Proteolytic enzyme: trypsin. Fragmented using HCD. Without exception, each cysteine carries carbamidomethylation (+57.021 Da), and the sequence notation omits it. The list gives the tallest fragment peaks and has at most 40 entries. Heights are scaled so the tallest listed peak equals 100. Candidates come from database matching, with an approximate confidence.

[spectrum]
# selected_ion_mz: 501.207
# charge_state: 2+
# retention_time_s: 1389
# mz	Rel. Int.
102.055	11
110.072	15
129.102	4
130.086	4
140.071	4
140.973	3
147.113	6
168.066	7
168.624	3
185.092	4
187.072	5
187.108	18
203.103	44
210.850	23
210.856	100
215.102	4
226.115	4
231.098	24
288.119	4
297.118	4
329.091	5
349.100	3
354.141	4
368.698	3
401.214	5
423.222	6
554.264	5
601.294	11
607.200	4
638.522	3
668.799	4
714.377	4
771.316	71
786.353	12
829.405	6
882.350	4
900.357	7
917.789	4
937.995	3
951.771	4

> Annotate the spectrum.
y1 at 147.113, y3 at 423.222, y4 at 554.264, y6 at 771.316, y7 at 900.357, b2 at 231.098, b3 at 288.119, y1-H2O at 129.102, y1-NH3 at 130.086, y7-H2O at 882.350, a2 at 203.103, int. GCM at 349.100, imm E at 102.055

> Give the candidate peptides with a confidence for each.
{"TEGCMFEK": "99%"}

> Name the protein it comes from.
ETS translocation variant 1 (ETV1, P50549), residues 289 to 296.

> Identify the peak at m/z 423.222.
You are looking at y3 at m/z 423.222, which corresponds to the last 3 residues (FEK), charge 1+.

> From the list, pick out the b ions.
b2 and b3.